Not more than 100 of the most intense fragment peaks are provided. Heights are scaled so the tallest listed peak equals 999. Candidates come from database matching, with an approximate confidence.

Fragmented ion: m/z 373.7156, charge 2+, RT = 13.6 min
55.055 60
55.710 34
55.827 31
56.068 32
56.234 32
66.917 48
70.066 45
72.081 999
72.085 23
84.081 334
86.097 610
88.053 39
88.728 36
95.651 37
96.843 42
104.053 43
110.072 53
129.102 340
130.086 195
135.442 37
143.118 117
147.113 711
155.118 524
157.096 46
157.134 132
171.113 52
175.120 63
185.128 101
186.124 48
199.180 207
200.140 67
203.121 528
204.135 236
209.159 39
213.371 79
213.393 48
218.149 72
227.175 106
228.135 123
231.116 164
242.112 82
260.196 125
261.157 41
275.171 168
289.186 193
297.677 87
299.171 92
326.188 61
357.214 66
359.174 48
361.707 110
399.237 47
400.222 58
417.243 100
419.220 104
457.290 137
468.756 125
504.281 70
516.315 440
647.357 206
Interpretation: VMVQAAK (0.99)
Elemental formula: C32H59N9O9S
Matched intensity: 54%
Backbone bonds with an ion: 6 of 6
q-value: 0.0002
Observed mass: 745.417 Da
Stretches of unproven order: none
Explained peaks:
ion	m/z
imm. V	72.081
imm. K-NH3	84.081
imm. M	104.053
y1-H2O	129.102
y1-NH3	130.086
y1	147.113
y2-H2O	200.140
a2	203.121
y2	218.149
internal VQ	228.135
b2	231.116
y3	289.186
internal VQA	299.171
internal MVQ	359.174
y4-H2O	399.237
y4-NH3	400.222
y4	417.243
y5	516.315
y6	647.357

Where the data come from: The sample was prepared from Maribacter sp. MAR_2009_72. The sample: strain: MAR_2009_72 (DSM 29384); material: cells; medium: HaHa_100V with 0.3 g/L casamino acids; treatment: galactose; dose: 2 g/L; time: harvest at OD600 0.25. For digestion, trypsin was used. The peptide ions were fragmented by HCD; the mass spectrometer was Q Exactive HF.